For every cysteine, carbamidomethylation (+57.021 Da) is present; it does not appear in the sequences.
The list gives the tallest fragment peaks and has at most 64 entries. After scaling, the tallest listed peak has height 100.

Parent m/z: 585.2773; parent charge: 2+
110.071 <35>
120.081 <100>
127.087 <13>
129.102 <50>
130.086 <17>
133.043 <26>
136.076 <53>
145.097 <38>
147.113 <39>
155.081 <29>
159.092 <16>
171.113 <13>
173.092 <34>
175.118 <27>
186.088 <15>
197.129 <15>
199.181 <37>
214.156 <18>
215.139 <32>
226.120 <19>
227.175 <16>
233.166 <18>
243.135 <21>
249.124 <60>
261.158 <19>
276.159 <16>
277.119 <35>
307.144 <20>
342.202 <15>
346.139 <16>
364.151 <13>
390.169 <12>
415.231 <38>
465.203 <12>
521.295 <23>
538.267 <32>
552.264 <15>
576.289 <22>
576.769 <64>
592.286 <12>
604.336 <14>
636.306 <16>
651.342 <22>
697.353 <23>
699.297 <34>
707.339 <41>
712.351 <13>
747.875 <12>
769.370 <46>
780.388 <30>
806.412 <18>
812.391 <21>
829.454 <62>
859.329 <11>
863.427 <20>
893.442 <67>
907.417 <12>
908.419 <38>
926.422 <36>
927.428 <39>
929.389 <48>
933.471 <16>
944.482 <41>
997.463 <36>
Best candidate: FESVATEVCK
Assignment confidence: high, 99%
Modified residues: only the fixed ones
Monoisotopic mass: 1168.5434 Da
Share of listed intensity explained: 32%
Cleavages seen: 6 of 9
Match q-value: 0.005
Measured neutral mass: 1168.540 Da
Fragment matches:
immonium F 120.08
y1-H2O 129.10
y1-NH3 130.09
immonium C(cam) 133.04
y1 147.11
a2 249.12
b2 277.12
y2 307.14
b3-H2O 346.14
b3 364.15
parent-NH3^2+ 576.77
y5 636.31
y6 707.34
y7 806.41
y8 893.44

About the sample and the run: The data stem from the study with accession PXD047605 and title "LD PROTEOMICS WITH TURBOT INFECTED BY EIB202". Sample species: Scophthalmus maximus. The sample: material: liver lipid droplets; time: 48 hours post-injection; treatment: PBS injection (control). The protein sample was treated with trypsin for digestion. The measurements used Q Exactive HF as the mass spectrometer and HCD for fragmentation.